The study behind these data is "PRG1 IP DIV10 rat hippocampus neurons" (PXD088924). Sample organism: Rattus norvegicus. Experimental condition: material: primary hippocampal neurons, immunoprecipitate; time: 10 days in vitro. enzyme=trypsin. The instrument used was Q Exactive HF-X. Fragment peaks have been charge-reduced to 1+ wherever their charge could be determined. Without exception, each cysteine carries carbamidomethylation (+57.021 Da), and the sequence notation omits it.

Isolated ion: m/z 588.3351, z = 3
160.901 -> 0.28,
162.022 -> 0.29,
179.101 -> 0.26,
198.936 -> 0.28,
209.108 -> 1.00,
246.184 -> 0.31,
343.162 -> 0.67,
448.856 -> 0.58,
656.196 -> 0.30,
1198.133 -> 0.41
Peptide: VQDVRLNGSAAGHVLVK
Assignment confidence: 60%
Lower-ranked matches: anything else - 40%
Precursor neutral mass: 1761.983 Da
Matched peaks: 246.184: y(2); 343.162: b(3)